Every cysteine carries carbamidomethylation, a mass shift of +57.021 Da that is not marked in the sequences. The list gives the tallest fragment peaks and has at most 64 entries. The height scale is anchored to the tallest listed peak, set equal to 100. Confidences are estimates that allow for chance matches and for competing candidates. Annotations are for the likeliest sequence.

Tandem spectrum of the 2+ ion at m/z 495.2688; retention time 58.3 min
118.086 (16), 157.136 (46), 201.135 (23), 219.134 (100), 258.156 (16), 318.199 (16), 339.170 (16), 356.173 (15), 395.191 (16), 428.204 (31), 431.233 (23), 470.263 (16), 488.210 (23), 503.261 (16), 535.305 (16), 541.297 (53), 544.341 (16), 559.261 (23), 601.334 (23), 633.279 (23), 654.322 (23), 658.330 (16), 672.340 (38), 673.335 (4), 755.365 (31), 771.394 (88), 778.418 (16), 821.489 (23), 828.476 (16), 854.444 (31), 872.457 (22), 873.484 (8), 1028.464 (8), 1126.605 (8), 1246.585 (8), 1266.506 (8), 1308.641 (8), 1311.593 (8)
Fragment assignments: y1 at 118.086 | y2 at 219.134 | y3 at 318.199 | b5 at 541.297 | b6 at 672.340 | b7 at 771.394 | b8 at 872.457 | y4-H2O at 431.233 | b6-H2O at 654.322 | b8-H2O at 854.444 | a2 at 157.136 | int LDQI at 470.263
Best candidate: ALDQIMVTV
Reliability: 0.99
PTMs: none; Elemental formula: C43H76N10O14S; Theoretical neutral mass: 988.5263 Da; Explained intensity: 53%; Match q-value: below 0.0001; Observed mass: 988.523 Da

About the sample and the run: Proteins were proteolysed with trypsin.